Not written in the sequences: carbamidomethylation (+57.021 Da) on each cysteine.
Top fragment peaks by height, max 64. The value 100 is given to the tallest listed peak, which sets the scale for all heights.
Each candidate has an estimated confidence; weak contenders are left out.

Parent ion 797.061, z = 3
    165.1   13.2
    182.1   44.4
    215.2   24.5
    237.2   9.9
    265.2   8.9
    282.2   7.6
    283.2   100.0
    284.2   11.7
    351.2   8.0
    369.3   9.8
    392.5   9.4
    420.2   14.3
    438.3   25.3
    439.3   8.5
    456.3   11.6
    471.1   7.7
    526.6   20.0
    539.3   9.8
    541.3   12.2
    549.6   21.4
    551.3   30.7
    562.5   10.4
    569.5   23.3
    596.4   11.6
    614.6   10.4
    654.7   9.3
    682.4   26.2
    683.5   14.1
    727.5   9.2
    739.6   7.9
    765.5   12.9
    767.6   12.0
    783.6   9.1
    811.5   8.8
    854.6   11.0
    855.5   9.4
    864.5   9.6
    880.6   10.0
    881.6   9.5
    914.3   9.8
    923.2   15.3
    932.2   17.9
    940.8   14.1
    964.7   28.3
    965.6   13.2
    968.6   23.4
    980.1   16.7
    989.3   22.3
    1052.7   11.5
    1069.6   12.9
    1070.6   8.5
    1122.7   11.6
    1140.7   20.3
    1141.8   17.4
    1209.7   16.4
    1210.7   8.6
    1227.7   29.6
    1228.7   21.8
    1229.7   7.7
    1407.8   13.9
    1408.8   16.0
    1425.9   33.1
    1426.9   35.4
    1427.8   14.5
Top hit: SSGNLHMAGLTASPTPPSSSIITY
Chance of being right: 99%
Share of listed intensity explained: 51%
From protein: Serine/threonine-protein kinase tousled-like 1 (TLK1, Q9UKI8)
Position in protein: 743-766
Organism: Homo sapiens
Termini: one end was not made by the enzyme
Order not shown by the fragments: S1-M7, A8-L10, P14-T15, P16-S18, S19-I22
Assignments: 283.2 -> y2, 182.1 -> y1, 1426.9 -> b15 13C, 1425.9 -> b15, 1227.7 -> b13, 964.7 -> y9, 968.6 -> b10, 1228.7 -> b13 13C, 1140.7 -> b12, 932.2 -> b20-H2O^2, 1141.8 -> b12 13C, 1209.7 -> b13-H2O, 1408.8 -> b15-NH3, 683.5 -> y6, 1407.8 -> b15-H2O, 965.6 -> y9 13C, 1069.6 -> b11, 596.4 -> y5 or b6, 1122.7 -> b12-H2O, 1052.7 -> b11-NH3, 614.6 -> b13^2, 727.5 -> b7, 265.2 -> y2-H2O, 1210.7 -> b13-H2O 13C, 1070.6 -> b11 13C

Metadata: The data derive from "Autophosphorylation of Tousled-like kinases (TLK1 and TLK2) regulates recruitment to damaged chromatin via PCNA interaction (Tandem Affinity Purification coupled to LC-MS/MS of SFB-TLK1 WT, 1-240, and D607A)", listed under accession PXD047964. The material is from Homo sapiens. Experimental condition: strain: HEK293T; material: cells; treatment: tandem affinity purification with SFB-TLK1 bait; extract: streptavidin and S-protein affinity purified complexes. Digest: trypsin. Spectra were acquired on Orbitrap Fusion Lumos. Fragments were measured at unit resolution, so match them within 0.5 m/z.